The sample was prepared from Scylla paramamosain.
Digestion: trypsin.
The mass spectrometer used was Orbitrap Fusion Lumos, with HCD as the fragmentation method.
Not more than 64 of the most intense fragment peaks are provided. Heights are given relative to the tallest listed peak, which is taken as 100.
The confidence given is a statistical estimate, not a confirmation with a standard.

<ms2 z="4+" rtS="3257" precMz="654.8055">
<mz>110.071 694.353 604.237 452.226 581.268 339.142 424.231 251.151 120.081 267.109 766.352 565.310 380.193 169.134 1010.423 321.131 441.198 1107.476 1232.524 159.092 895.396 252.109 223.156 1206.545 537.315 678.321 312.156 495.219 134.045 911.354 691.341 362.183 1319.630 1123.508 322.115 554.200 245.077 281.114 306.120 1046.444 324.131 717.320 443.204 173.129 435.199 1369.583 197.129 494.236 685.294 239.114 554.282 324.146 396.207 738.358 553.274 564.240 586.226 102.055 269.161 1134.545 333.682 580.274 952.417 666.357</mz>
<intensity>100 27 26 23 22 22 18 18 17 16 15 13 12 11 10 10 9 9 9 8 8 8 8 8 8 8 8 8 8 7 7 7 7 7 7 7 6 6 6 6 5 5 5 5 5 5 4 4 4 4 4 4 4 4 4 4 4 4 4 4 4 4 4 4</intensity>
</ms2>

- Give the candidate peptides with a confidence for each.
  LSNHLEPVDELHWDDVIHEGFD (confidence 0.99)

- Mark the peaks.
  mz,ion
134.045,y1
281.114,y2
604.237,y5
717.320,y6
1046.444,y9
1232.524,y10
1369.583,y11
685.294,y11 2+
452.226,b4
565.310,b5
694.353,b6
396.207,b7 2+
1134.545,b10
586.226,y5-H2O
435.199,b4-NH3
173.129,a2
424.231,a4
537.315,a5
666.357,a6
169.134,int PV-CO
197.129,int PV
223.156,int HL-CO
239.114,int HE-CO
245.077,int DE
251.151,int HL
252.109,int NH
267.109,int HE
306.120,int HEG-H2O
312.156,int PVD
321.131,int SNH-H2O
324.131,int HEG
324.146,int HW
339.142,int SNH
362.183,int HLE-H2O
380.193,int HLE
441.198,int EPVD
494.236,int NHLE
495.219,int DELH
554.200,int HWDD
554.282,int PVDEL
691.341,int PVDELH
102.055,imm. E
110.071,imm. H
120.081,imm. F
159.092,imm. W

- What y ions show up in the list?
  y1, y2, y5, y6, y9, y10 and y11.